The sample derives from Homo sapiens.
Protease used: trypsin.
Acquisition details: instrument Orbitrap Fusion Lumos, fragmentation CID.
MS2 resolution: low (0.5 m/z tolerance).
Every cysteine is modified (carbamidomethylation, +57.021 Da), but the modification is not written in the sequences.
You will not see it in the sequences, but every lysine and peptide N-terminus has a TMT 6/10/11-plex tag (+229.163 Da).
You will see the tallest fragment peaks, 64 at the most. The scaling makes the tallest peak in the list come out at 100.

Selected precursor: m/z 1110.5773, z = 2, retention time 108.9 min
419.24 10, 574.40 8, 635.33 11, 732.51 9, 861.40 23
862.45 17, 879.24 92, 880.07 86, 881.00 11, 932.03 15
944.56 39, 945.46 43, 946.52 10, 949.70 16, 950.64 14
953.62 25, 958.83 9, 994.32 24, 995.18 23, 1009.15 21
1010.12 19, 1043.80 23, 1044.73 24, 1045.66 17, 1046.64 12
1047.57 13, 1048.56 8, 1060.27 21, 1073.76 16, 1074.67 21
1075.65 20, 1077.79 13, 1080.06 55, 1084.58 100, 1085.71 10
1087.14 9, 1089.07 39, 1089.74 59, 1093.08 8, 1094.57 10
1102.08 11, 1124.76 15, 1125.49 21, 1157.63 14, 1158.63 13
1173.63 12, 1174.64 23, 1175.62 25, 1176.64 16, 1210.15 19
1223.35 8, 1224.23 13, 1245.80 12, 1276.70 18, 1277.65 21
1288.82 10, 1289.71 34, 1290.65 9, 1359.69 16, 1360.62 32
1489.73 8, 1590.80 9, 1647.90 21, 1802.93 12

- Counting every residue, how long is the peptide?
  Residues: 18.

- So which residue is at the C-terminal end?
  R, that is, arginine.

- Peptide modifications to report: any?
  Negative.

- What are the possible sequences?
  GSSLGTEWQTPVISEPFR
Reliability: confident

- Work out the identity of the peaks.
  419.24 -> y3, 635.33 -> y5, 944.56 -> y8, 1173.63 -> y10, 1359.69 -> y11, 574.40 -> b4, 732.51 -> b6, 861.40 -> b7, 1047.57 -> b8, 1175.62 -> b9, 1276.70 -> b10, 1157.63 -> b9-H2O, 1048.56 -> b8 M+1, 1176.64 -> b9 M+1

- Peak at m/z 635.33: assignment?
  Ion y5 is the peak at m/z 635.33: the last 5 residues (SEPFR), charge 1+.

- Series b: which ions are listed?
  b4, b6, b7, b8, b9 and b10.

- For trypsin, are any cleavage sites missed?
  None were missed.